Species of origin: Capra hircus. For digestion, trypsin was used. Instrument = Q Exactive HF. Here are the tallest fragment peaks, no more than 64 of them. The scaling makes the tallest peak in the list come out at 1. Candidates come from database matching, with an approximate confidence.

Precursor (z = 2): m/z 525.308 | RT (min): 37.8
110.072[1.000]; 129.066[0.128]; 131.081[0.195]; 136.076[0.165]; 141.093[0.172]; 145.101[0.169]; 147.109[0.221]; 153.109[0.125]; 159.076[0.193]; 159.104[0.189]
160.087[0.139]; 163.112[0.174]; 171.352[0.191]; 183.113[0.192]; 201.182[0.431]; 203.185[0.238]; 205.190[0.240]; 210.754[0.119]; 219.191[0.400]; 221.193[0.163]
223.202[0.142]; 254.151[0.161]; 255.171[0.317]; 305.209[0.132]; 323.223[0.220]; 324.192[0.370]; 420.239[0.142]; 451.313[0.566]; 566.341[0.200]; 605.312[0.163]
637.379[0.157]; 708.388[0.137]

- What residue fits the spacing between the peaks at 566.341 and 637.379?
  The residue matching the gap of 71.038 is alanine (A), residue mass 71.037.

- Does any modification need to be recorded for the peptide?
  Yes, report acetylation on the N-terminus and an iTRAQ 8-plex tag on K7.

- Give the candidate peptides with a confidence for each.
  [Acetyl]-VLSAADK[iTRAQ8plex]
How sure: 0.98

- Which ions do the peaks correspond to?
  451.313 y1, 324.192 b3-H2O, 255.171 b2, 566.341 y2, 637.379 y3

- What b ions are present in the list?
  b2.

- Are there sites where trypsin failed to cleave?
  No.

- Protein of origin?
  Hemoglobin subunit alpha-1 (HBA1, P0CH25), residues 2 to 8 (not unique: other genes encoding it, 4).